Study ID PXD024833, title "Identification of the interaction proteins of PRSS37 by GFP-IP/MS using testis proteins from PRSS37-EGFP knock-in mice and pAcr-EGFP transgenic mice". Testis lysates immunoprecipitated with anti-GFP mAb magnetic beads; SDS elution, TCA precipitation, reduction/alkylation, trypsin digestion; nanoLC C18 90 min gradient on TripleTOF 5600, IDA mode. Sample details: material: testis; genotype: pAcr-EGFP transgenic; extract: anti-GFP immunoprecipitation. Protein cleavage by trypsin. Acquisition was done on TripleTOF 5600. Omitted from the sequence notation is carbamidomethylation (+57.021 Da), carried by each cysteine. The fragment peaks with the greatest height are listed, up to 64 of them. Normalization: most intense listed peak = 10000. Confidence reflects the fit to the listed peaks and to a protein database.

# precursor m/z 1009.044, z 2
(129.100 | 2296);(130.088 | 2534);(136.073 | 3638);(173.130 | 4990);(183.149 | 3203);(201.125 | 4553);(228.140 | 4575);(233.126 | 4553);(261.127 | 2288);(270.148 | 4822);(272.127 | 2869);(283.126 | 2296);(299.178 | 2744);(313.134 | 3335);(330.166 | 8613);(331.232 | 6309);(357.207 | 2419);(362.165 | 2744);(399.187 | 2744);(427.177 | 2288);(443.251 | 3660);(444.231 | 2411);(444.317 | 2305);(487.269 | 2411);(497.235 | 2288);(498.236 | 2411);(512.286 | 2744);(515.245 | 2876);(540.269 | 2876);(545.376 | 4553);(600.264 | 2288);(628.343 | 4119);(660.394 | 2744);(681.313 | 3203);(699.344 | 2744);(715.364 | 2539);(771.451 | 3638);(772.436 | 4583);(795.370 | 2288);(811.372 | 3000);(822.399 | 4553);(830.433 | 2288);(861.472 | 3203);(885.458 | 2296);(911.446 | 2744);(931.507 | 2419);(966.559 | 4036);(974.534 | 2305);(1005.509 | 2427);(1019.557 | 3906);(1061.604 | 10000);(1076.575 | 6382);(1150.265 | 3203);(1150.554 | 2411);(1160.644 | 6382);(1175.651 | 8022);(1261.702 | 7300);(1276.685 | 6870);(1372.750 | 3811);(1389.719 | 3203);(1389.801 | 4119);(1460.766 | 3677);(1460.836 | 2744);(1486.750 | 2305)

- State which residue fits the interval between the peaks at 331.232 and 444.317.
  The spacing comes out at 113.085. That corresponds to leucine or isoleucine (L/I), residue mass 113.084.

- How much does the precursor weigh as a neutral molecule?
  The m/z less the proton mass (1.00728), all multiplied by 2, is 2016.073 Da.

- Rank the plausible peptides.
  TDILNAQTVSLSNDTIAIK
Estimated probability: 0.99

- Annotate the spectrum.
  130.088 → y1-17
330.166 → b3
331.232 → y3
443.251 → b4
444.317 → y4
540.269 → b5-17
545.376 → y5
660.394 → y6
861.472 → y8
974.534 → y9
1061.604 → y10
1160.644 → y11
1261.702 → y12
1372.750 → y13-17
1460.766 → y14